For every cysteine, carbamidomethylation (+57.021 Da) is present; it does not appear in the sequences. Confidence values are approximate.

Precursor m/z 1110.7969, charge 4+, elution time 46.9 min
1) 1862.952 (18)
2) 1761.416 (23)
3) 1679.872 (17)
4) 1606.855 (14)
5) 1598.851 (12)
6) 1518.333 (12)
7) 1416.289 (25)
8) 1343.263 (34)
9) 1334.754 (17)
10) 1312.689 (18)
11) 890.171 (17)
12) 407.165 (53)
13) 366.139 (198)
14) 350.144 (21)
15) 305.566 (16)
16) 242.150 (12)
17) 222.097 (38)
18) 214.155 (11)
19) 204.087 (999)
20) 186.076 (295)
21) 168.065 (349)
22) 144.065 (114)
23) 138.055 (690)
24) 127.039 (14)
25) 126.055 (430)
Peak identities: no assignments
What it could be: not identified

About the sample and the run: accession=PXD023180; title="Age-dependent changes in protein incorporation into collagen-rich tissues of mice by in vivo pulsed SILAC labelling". Species sampled: Mus musculus. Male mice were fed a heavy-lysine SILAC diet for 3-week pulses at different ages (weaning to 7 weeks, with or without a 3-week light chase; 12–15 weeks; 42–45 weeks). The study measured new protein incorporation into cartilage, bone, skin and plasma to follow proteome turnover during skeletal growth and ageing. Experimental condition: treatment: pulsed SILAC heavy lysine diet. The protease used was trypsin. Dissociation method: HCD.